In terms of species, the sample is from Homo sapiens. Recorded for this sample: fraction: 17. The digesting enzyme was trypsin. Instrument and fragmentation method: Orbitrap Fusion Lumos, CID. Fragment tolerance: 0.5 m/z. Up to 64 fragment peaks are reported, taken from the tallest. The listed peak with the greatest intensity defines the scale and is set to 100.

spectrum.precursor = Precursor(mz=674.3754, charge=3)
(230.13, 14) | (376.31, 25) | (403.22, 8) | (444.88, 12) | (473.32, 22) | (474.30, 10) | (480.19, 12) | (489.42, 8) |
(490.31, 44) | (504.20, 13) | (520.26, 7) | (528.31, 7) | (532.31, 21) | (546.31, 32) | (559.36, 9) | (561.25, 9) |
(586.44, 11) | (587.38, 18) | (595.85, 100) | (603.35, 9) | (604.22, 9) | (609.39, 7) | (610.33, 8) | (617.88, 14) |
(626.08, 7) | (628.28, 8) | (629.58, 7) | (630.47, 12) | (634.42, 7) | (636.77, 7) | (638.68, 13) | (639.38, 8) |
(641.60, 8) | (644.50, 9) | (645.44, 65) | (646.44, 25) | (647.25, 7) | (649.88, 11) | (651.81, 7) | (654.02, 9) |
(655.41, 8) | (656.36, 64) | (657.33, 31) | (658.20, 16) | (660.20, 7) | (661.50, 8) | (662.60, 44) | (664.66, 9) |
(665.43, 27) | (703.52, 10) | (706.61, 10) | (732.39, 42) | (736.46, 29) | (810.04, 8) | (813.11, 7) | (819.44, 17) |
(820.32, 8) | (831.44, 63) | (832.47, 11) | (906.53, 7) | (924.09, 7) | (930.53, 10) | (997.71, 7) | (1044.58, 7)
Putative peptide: (tmt)-IAEYLSANVVSLEDLR (99%)
PTMs: a TMT 6/10/11-plex tag on the N-terminus | Chemical formula: C87[13C]4H150N21[15N]O29 | Monoisotopic mass: 2020.1044 Da | Error: +0.0 ppm | Explained intensity: 40% | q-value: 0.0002 | Source protein: Mdm2-binding protein (MTBP, Q96DY7) | Position in protein: 215-230 | Species: Homo sapiens | Stretches of unproven order: I1-L5, S11-L12, D14-L15
Labelled peaks: 403.22: y3, 532.31: y4, 732.39: y6, 831.44: y7, 930.53: y8, 1044.58: y9, 819.44: b5, 906.53: b6, 546.31: b8^2+, 595.85: b9^2+, 810.04: b13^2+, 924.09: b15^2+, 628.28: y5-NH3, 736.46: b12-H2O^2+, 645.44: y5 or b10^2+, 820.32: b5 iso1, 832.47: y7 iso1